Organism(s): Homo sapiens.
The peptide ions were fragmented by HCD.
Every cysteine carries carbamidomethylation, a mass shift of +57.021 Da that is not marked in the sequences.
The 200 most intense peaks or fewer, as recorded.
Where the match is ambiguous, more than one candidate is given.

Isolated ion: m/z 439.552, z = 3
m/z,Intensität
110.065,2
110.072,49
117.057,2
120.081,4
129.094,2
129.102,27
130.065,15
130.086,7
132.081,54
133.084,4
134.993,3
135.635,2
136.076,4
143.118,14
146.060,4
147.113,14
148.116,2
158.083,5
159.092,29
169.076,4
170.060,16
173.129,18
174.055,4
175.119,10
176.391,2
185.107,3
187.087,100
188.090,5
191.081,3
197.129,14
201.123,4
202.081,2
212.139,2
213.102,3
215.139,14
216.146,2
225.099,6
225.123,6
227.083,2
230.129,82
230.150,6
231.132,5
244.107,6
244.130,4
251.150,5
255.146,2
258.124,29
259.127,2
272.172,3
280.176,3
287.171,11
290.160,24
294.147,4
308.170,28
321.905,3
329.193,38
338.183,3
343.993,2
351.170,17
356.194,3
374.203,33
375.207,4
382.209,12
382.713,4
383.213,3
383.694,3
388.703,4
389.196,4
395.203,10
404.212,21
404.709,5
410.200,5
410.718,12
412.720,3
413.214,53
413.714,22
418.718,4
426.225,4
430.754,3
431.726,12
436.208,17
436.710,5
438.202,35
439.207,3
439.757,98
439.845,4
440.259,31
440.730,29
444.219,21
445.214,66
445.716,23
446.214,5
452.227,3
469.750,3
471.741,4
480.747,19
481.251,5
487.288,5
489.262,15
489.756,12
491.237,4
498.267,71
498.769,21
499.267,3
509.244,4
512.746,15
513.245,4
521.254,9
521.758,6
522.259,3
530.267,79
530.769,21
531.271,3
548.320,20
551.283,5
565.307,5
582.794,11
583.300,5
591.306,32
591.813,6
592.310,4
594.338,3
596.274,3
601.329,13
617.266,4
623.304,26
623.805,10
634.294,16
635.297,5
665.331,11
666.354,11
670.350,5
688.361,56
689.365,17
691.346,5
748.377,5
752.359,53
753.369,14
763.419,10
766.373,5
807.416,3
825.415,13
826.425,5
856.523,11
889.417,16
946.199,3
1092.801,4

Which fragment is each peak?
| m/z | ion |
|---|---|
| 147.113 | y1 +K |
| 294.147 | y2 +M(ox) |
| 351.170 | y3 +G |
| 551.283 | y5 +IS |
| 665.331 | y6 +N |
| 752.359 | y7 +S |
| 889.417 | y8 +H |
| 445.214 | y8^2 |
| 530.267 | y10^2 +GL |
| 623.304 | y11^2 +W |
| 258.124 | b2 +AW |
| 766.373 | b7 |
| 129.102 | y1-H2O |
| 130.086 | y1-NH3 |
| 230.150 | y2-CH4SO |
| 287.171 | y3-CH4SO |
| 374.203 | y4-CH4SO |
| 487.288 | y5-CH4SO |
| 601.329 | y6-CH4SO |
| 688.361 | y7-CH4SO |
| 825.415 | y8-CH4SO |
| 413.214 | y8-CH4SO^2 |
| 436.208 | y8-H2O^2 |
| 498.267 | y10-CH4SO^2 |
| 521.254 | y10-H2O^2 |
| 591.306 | y11-CH4SO^2 |
| 230.129 | a2 |
| 308.170 | int(GLH) |
| 338.183 | int(LHS) |
| 395.203 | int(GLHS) |
| 452.227 | int(LHSN) |
| 110.072 | imm H |
| 159.092 | imm W |
| 148.116 | y1+i |
| 231.132 | a2+i |
| 259.127 | b2+i |
| 375.207 | y4-CH4SO+i |
| 413.714 | y8-CH4SO^2+i |
| 436.710 | y8-H2O^2+i |
| 445.716 | y8^2+i |
| 446.214 | y8^2+2i |
| 498.769 | y10-CH4SO^2+i |
| 499.267 | y10-CH4SO^2+2i |
| 521.758 | y10-H2O^2+i |
| 522.259 | y10-H2O^2+2i |
| 530.769 | y10^2+i |
| 531.271 | y10^2+2i |
| 591.813 | y11-CH4SO^2+i |
| 592.310 | y11-CH4SO^2+2i |
| 623.805 | y11^2+i |
| 689.365 | y7-CH4SO+i |
| 753.369 | y7+i |
| 826.425 | y8-CH4SO+i |

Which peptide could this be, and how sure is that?
AWGLHSNISGM(ox)K, 0.99

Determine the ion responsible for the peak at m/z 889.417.
m/z 889.417 corresponds to y8, i.e. the last 8 residues (HSNISGMK), charge 1+.

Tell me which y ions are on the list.
y1, y2, y3, y5, y6, y7, y8, y10 and y11.

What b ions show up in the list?
b2 and b7.